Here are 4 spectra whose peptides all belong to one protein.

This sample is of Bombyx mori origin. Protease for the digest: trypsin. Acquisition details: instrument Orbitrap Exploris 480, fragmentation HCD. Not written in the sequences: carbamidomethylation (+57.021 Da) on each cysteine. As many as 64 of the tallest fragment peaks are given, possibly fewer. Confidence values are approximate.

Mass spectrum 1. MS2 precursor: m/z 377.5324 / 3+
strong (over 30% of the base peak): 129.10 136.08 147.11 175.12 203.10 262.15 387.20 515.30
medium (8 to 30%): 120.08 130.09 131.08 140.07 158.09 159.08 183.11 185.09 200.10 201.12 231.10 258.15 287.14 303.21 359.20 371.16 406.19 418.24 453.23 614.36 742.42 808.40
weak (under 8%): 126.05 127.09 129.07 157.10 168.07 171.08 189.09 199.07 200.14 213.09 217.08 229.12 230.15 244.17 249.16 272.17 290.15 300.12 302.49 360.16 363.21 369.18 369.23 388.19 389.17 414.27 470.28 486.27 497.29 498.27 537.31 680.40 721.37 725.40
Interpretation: TESAQVPDRK
Estimated confidence: almost certain
Peaks accounted for:
147.11: y1
303.21: y2
418.24: y3
515.30: y4
258.15: y4^2+
614.36: y5
742.42: y6
231.10: b2
389.17: b4
129.10: y1-H2O
130.09: y1-NH3
497.29: y4-H2O
498.27: y4-NH3
725.40: y6-NH3
363.21: y6-NH3^2+
213.09: b2-H2O
300.12: b3-H2O
371.16: b4-H2O
203.10: a2
287.14: SAQ internal

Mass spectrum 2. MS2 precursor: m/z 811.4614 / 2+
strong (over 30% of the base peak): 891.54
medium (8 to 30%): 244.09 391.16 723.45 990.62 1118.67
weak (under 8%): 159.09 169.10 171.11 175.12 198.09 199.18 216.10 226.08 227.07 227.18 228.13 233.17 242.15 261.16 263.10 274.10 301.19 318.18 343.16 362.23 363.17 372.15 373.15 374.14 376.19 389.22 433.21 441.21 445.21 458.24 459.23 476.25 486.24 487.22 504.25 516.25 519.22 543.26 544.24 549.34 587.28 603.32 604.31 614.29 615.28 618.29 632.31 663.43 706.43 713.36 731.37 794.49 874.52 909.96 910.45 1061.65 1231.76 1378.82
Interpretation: QDFIGAVPAPPQLLR
Estimated confidence: almost certain
Peaks accounted for:
175.12: y1
723.45: y6
794.49: y7
891.54: y8
990.62: y9
1061.65: y10
1118.67: y11
1231.76: y12
1378.82: y13
244.09: b2
391.16: b3
504.25: b4
632.31: b6
731.37: b7
706.43: y6-NH3
874.52: y8-NH3
226.08: b2-H2O
227.07: b2-NH3
373.15: b3-H2O
374.14: b3-NH3
486.24: b4-H2O
487.22: b4-NH3
543.26: b5-H2O
544.24: b5-NH3
614.29: b6-H2O
615.28: b6-NH3
713.36: b7-H2O
216.10: a2
363.17: a3
476.25: a4
604.31: a6
169.10: PA internal
171.11: IG internal
199.18: LL-CO internal
227.18: LL internal
228.13: GAV internal
233.17: FI-CO internal
242.15: QL internal
261.16: FI internal
263.10: DF internal
318.18: FIG internal
376.19: DFI internal
389.22: FIGA internal
433.21: DFIG internal
549.34: PPQLL internal

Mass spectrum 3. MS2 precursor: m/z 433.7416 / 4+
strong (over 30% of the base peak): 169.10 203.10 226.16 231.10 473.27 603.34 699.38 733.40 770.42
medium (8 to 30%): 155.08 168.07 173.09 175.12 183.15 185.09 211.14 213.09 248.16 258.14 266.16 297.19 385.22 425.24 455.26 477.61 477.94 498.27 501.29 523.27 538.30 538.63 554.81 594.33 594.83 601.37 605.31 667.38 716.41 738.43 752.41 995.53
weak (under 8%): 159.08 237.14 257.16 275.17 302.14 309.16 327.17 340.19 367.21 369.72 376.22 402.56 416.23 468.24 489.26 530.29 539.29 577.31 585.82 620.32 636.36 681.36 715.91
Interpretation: TEAPKPIEQHKPTQK
Estimated confidence: almost certain
Peaks accounted for:
275.17: y2
376.22: y3
473.27: y4
237.14: y4^2+
601.37: y5
738.43: y6
369.72: y6^2+
995.53: y8
498.27: y8^2+
554.81: y9^2+
603.34: y10^2+
402.56: y10^3+
667.38: y11^2+
715.91: y12^2+
477.61: y12^3+
501.29: y13^3+
231.10: b2
302.14: b3
257.16: y2-H2O
258.14: y2-NH3
455.26: y4-H2O
425.24: y7-NH3^2+
489.26: y8-H2O^2+
594.33: y10-H2O^2+
594.83: y10-NH3^2+
213.09: b2-H2O
203.10: a2
169.10: AP internal
183.15: PI-CO internal
211.14: PI internal
226.16: PK internal
266.16: HK internal
297.19: APK internal
309.16: PTQ-H2O internal
327.17: PTQ internal
340.19: PIE internal
523.27: EQHK internal
605.31: PIEQH internal
733.40: PIEQHK internal
477.94: y12^3+ M+1
716.41: y12^2+ M+1

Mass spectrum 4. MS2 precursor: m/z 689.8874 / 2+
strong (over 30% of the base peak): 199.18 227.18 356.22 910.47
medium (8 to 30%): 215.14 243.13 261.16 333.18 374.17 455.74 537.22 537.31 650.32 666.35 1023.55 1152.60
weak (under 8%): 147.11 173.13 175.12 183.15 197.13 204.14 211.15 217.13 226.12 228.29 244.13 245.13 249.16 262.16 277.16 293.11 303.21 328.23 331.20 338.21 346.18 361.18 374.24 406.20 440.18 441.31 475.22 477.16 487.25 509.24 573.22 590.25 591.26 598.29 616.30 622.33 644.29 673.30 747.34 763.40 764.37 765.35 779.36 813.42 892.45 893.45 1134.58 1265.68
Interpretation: LIELPFEYLNK
Estimated confidence: almost certain
Peaks accounted for:
147.11: y1
261.16: y2
374.24: y3
537.31: y4
666.35: y5
813.42: y6
910.47: y7
455.74: y7^2+
1023.55: y8
1152.60: y9
1265.68: y10
227.18: b2
356.22: b3
244.13: y2-NH3
892.45: y7-H2O
893.45: y7-NH3
1134.58: y9-H2O
338.21: b3-H2O
199.18: a2
328.23: a3
183.15: LP-CO internal
211.15: LP internal
215.14: IE-CO internal
217.13: PF-CO internal
243.13: IE internal
245.13: PF internal
249.16: YL-CO internal
277.16: YL internal
293.11: EY internal
374.17: PFE internal
406.20: EYL internal
440.18: FEY internal
487.25: ELPF internal
650.32: PFEYL internal
764.37: PFEYLN internal

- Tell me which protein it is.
  Strictosidine synthase conserved region domain-containing protein (A0A8R2APC6).

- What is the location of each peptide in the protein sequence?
  LIELPFEYLNK (322-332), QDFIGAVPAPPQLLR (403-417), TEAPKPIEQHKPTQK (454-468), TESAQVPDRK (640-649).

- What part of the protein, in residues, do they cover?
  Out of 705 residues, 51; that is 7%.